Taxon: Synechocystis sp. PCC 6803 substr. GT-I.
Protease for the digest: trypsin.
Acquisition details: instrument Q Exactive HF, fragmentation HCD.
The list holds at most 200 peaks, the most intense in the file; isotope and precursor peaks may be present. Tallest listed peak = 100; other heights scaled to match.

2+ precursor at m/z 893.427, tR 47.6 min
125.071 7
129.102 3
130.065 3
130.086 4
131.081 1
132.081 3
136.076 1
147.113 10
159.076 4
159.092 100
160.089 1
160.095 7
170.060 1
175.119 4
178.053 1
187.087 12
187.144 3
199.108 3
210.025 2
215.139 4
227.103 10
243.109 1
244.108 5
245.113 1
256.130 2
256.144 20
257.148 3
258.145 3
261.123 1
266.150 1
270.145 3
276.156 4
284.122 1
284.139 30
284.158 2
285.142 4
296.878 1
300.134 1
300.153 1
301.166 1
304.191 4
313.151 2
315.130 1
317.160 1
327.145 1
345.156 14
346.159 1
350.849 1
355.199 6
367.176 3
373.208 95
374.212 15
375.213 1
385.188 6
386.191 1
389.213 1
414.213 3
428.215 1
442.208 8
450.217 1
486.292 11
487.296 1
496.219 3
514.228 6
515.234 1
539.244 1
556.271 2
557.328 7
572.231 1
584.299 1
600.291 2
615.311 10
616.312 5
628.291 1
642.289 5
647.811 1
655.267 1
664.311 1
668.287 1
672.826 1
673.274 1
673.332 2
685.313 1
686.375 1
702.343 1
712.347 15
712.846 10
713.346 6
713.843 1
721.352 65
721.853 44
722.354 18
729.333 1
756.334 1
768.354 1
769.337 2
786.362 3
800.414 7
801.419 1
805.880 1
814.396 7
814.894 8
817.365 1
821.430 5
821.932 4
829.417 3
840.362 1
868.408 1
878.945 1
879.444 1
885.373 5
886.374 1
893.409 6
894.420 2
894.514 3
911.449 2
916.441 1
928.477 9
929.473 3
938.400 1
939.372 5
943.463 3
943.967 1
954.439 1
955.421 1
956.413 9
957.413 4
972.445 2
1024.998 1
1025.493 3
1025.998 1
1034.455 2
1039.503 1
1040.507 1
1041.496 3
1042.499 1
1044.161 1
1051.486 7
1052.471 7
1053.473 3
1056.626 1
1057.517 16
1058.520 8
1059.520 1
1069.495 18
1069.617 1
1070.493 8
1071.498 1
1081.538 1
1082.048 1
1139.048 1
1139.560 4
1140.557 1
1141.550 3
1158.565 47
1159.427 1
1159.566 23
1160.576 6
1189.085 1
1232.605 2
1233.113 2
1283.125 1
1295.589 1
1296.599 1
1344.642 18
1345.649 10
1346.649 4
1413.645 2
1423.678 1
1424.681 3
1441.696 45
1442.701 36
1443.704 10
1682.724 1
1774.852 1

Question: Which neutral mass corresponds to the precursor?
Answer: 1784.839 Da, the result of (m/z minus 1.00728) times 2.

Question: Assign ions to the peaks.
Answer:
mz,ion
147.113,y(1) +K
276.156,y(2) +E
373.208,y(3) +P
486.292,y(4) +L
557.328,y(5) +A
686.375,y(6) +E
800.414,y(7) +N
928.477,y(8) +Q
1057.517,y(9) +E
1158.565,y(10) +T
1344.642,y(11) +W
672.826,y(11)^2
1441.696,y(12) +P
721.352,y(12)^2
814.396,y(13)^2 +W
159.076,b(2) +TG
345.156,b(3) +W
442.208,b(4) +P
628.291,b(5) +W
729.333,b(6) +T
1413.645,b(12)
129.102,y(1)-18
130.086,y(1)-17
258.145,y(2)-18
355.199,y(3)-18
911.449,y(8)-17
1039.503,y(9)-18
664.311,y(11)-17^2
1423.678,y(12)-18
1424.681,y(12)-17
712.347,y(12)-18^2
805.880,y(13)-17^2
327.145,b(3)-18
840.362,b(7)-18
131.081,a(2)
317.160,a(3)
414.213,a(4)
600.291,a(5)
199.108,internal PE-28
227.103,internal PE
243.109,internal QN
244.108,internal GW
256.144,internal WP-28
284.139,internal WP
315.130,internal NEA
367.176,internal PWT-18
385.188,internal PWT
428.215,internal NEAL
514.228,internal PWTE
642.289,internal PWTEQ
756.334,internal PWTEQN
159.092,Imm-W
160.095,Imm-W isotope
245.113,internal GW isotope
257.148,internal WP-28 isotope
285.142,internal WP isotope
346.159,b(3) isotope
374.212,y(3) isotope
375.213,y(3) 2nd isotope
386.191,internal PWT isotope
487.296,y(4) isotope
515.234,internal PWTE isotope
673.332,y(11)^2 isotope
712.846,y(12)-18^2 isotope
713.346,y(12)-18^2 2nd isotope
713.843,y(12)-18^2 3rd isotope
721.853,y(12)^2 isotope
722.354,y(12)^2 2nd isotope
801.419,y(7) isotope
814.894,y(13)^2 isotope
929.473,y(8) isotope
1040.507,y(9)-18 isotope
1058.520,y(9) isotope
1059.520,y(9) 2nd isotope
1159.566,y(10) isotope
1160.576,y(10) 2nd isotope
1345.649,y(11) isotope
1346.649,y(11) 2nd isotope
1442.701,y(12) isotope
1443.704,y(12) 2nd isotope

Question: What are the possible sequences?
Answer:
  TGWPWTEQNEALPEK, probability 0.99

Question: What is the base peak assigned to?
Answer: That peak, m/z 159.092, is Imm-W: the immonium ion of tryptophan.

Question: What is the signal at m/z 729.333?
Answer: m/z 729.333, ion b(6), the first 6 residues (TGWPWT), charge 1+.

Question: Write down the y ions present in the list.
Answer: y1, y2, y3, y4, y5, y6, y7, y8, y9, y10, y11, y12 and y13.